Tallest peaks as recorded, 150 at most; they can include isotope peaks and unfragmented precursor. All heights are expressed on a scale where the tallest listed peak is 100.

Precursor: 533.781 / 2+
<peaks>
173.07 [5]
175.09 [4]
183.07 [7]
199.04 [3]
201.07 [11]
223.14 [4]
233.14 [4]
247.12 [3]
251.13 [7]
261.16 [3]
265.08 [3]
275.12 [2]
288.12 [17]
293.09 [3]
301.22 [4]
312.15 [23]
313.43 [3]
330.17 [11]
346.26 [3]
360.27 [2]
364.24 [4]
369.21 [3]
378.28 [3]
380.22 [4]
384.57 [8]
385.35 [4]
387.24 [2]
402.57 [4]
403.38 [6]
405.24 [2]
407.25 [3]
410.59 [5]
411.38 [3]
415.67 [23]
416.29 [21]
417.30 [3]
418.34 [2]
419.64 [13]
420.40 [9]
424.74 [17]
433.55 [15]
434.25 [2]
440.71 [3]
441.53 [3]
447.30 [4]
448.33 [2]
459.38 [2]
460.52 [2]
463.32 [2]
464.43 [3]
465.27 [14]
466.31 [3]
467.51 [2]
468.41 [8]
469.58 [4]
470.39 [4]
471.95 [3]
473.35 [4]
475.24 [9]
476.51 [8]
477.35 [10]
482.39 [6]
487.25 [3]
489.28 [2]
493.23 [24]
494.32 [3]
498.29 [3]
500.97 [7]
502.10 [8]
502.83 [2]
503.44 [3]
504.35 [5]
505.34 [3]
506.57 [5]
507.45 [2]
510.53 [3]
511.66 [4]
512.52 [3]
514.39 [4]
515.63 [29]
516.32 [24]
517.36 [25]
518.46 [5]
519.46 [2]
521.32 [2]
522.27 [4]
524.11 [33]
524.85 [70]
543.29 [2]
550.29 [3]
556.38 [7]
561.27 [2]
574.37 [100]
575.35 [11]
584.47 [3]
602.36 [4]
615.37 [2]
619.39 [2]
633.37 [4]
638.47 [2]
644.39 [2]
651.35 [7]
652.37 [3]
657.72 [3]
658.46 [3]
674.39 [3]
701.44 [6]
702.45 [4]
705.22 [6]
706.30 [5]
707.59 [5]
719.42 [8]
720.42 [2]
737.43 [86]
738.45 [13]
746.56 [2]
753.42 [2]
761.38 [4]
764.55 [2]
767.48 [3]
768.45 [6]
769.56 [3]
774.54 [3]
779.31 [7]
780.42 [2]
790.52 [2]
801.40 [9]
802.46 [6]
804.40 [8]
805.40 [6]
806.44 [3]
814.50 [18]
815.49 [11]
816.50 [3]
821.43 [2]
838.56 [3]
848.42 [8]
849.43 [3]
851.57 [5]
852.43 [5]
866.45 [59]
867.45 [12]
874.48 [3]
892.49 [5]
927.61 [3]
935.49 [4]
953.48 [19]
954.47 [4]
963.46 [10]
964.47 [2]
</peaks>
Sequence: LSEYGTQLR [99%]
Calculated monoisotopic mass: 1065.5455 Da
Share of listed intensity explained: 52%
Cleavages seen: 8 of 8
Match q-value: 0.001
Annotated peaks: y1 175.09 | b2 201.07 | y2 288.12 | b3-H2O 312.15 | b3 330.17 | y3 416.29 | y3 isotope 417.30 | a4 465.27 | b4-H2O 475.24 | y8(2+) 477.35 | b4 493.23 | b4 isotope 494.32 | y4 517.36 | y4 isotope 518.46 | parent-H2O(2+) 524.85 | b5 550.29 | y5-H2O 556.38 | y5 574.37 | y5 isotope 575.35 | b6 651.35 | b6 isotope 652.37 | y6-H2O 719.42 | y6 737.43 | y6 isotope 738.45 | b7-H2O 761.38 | b7 779.31 | b7 isotope 780.42 | y7-H2O 848.42 | y7 866.45 | y7 isotope 867.45 | b8-H2O 874.48 | b8 892.49 | y8-H2O 935.49 | y8 953.48 | y8 isotope 954.47

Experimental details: Digested with trypsin. Setup: LTQ Orbitrap Velos, CID. MS2 resolution: low (0.5 m/z tolerance).